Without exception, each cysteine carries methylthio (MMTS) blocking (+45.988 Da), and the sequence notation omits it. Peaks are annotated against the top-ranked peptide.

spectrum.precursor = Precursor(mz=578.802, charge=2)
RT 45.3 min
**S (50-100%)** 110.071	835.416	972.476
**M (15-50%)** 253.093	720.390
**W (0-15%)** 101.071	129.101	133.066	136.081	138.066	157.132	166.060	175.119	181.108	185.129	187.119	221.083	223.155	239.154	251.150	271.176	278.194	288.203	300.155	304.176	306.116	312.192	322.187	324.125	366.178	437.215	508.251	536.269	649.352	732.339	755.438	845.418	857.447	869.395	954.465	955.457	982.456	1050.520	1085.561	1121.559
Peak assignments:
y1: 175.119
y2: 288.203
y4: 536.269
y5: 649.352
y6: 720.390
y7: 835.416
y8: 972.476
y9: 1085.561
b2: 185.129
b3: 322.187
b4: 437.215
b5: 508.251
b8: 869.395
y2-NH3: 271.176
y8-H2O: 954.465
y8-NH3: 955.457
b3-H2O: 304.176
a2: 157.132
int(LH-CO): 223.155
int(LH): 251.150
int(HD): 253.093
int(DAL): 300.155
int(LHD): 366.178
immonium H: 110.071
Possible sequences:
#1 ALHDALCVIR | secure
Elemental formula: C49H85N15O13S2
Matched intensity: 90%
Bonds covered: 8 of 9
Observed mass: 1155.589 Da

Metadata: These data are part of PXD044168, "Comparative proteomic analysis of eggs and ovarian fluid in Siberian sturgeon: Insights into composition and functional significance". This one is from Acipenser baerii. Enzyme used for proteolysis: trypsin. The instrument was Orbitrap Exploris 480.